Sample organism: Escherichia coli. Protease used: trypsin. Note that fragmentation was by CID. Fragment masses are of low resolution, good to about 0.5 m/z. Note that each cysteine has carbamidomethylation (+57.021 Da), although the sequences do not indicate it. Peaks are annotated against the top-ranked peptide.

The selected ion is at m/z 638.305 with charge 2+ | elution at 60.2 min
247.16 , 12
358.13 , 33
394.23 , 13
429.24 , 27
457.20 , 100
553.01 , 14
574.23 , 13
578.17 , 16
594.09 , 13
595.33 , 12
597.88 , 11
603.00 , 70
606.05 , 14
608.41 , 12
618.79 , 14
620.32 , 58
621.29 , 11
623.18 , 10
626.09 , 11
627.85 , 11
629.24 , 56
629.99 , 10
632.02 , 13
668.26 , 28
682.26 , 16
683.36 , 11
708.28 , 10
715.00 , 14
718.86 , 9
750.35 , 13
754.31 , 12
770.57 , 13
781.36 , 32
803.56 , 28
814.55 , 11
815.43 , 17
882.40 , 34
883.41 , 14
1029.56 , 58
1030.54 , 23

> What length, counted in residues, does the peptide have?
It contains 10 residues.

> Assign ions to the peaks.
668.26: y5
781.36: y6 +L
882.40: y7 +T
1029.56: y8 +F
247.16: b2 +M[Oxidation]V
394.23: b3 +F
608.41: b5 +TL
629.24: prec-H2O^2
883.41: y7+i
1030.54: y8+i

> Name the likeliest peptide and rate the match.
M[Oxidation]VFTLDNYTR
Confidence: 0.99

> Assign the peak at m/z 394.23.
Assignment for m/z 394.23: b3, i.e. the first 3 residues (MVF), charge 1+.

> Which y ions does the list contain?
y5, y6, y7 and y8.

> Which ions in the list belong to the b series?
b2, b3 and b5.

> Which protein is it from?
Spermidine/putrescine transport system permease protein PotB (potB, P0AFK4), residues 36 to 45.